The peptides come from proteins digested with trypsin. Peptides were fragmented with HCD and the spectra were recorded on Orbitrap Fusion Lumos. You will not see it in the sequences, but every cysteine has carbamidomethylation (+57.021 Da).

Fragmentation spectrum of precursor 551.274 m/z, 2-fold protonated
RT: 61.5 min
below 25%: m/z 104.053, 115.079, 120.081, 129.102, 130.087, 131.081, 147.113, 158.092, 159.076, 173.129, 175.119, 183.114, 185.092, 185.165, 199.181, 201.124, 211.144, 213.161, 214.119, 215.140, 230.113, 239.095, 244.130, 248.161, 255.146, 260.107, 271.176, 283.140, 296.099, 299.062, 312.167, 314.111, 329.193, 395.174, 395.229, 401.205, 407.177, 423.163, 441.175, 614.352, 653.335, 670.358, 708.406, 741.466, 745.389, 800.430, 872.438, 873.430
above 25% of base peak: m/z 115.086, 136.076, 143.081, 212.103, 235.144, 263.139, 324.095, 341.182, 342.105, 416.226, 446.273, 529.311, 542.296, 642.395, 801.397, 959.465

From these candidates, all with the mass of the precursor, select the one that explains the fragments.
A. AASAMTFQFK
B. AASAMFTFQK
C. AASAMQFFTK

Answer C: AASAMQFFTK. Matched fragment ions of the b and y series: 8 for A, 8 for B and 11 for C.

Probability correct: 0.99
Peak identities:
104.053	imm M
115.086	a2
120.081	imm F
129.102	y1-H2O
130.087	y1-NH3
143.081	b2
147.113	y1
212.103	b3-H2O
230.113	b3
248.161	y2
283.140	b4-H2O
395.229	y3
401.205	y6++
407.177	int. MQF
542.296	y4
653.335	y5-NH3
670.358	y5
801.397	y6
872.438	y7
959.465	y8